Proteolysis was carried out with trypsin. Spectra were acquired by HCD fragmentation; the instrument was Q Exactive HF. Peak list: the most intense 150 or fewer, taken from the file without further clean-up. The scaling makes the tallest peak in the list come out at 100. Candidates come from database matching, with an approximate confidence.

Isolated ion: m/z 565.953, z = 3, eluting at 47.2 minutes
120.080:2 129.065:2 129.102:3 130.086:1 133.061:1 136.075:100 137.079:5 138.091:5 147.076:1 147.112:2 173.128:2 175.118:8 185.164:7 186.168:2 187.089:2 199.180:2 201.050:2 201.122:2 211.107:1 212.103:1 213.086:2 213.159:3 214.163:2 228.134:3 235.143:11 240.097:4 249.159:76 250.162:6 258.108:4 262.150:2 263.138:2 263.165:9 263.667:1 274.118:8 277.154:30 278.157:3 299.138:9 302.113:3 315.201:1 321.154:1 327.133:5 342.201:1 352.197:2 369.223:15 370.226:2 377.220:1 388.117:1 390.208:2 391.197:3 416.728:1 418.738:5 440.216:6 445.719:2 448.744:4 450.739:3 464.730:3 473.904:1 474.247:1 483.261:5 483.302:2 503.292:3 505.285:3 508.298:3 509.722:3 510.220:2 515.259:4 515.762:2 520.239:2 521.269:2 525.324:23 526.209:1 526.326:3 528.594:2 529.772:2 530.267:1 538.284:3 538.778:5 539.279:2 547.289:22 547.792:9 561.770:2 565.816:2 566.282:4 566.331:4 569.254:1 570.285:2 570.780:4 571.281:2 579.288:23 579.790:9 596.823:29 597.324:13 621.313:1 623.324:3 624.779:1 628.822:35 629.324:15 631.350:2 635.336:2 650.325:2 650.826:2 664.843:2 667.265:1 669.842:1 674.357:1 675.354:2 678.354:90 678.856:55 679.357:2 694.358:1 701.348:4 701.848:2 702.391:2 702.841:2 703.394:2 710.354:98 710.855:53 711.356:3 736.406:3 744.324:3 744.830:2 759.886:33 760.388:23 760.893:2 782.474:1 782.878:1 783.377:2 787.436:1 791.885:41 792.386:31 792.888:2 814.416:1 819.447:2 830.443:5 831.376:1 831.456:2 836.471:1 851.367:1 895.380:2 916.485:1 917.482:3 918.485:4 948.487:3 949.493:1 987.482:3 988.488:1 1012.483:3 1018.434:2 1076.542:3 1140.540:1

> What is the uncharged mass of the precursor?
The neutral mass is 1694.837 Da, from (m/z − 1.00728) × 3.

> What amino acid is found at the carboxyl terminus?
R, that is, arginine.

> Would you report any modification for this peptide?
Yes. The peptide carries the following: oxidation on M7.

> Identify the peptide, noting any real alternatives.
1. IYYVQEM(ox)IDRPPR | 99%

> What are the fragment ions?
m/z 175.118: y1
m/z 369.223: y3
m/z 525.324: y4
m/z 263.165: y4++
m/z 377.220: y6++
m/z 450.739: y7++
m/z 515.259: y8++
m/z 579.288: y9++
m/z 628.822: y10++
m/z 710.354: y11++
m/z 473.904: y11+++
m/z 791.885: y12++
m/z 277.154: b2
m/z 440.216: b3
m/z 352.197: y3-NH3
m/z 508.298: y4-NH3
m/z 623.324: y5-NH3
m/z 736.406: y6-NH3
m/z 836.471: y7-CH4SO
m/z 418.738: y7-CH4SO++
m/z 1012.483: y8-NH3
m/z 483.261: y8-CH4SO++
m/z 1140.540: y9-NH3
m/z 547.289: y9-CH4SO++
m/z 570.285: y9-H2O++
m/z 570.780: y9-NH3++
m/z 596.823: y10-CH4SO++
m/z 678.354: y11-CH4SO++
m/z 701.348: y11-H2O++
m/z 759.886: y12-CH4SO++
m/z 782.878: y12-H2O++
m/z 783.377: y12-NH3++
m/z 521.269: b4-H2O
m/z 249.159: a2
m/z 228.134: int. VQ
m/z 235.143: int. YV-CO
m/z 240.097: int. QE-H2O
m/z 258.108: int. QE
m/z 263.138: int. YV
m/z 299.138: int. YY-CO
m/z 327.133: int. YY
m/z 391.197: int. YVQ
m/z 520.239: int. YVQE
m/z 136.075: imm. Y
m/z 137.079: imm. Y isotope
m/z 250.162: a2 isotope
m/z 263.667: y4++ isotope
m/z 278.157: b2 isotope
m/z 370.226: y3 isotope
m/z 515.762: y8++ isotope
m/z 526.326: y4 isotope
m/z 547.792: y9-CH4SO++ isotope
m/z 571.281: y9-NH3++ isotope
m/z 579.790: y9++ isotope
m/z 597.324: y10-CH4SO++ isotope
m/z 629.324: y10++ isotope
m/z 678.856: y11-CH4SO++ isotope
m/z 679.357: y11-CH4SO++ 2nd isotope
m/z 701.848: y11-H2O++ isotope
m/z 710.855: y11++ isotope
m/z 711.356: y11++ 2nd isotope
m/z 760.388: y12-CH4SO++ isotope
m/z 760.893: y12-CH4SO++ 2nd isotope
m/z 792.386: y12++ isotope
m/z 792.888: y12++ 2nd isotope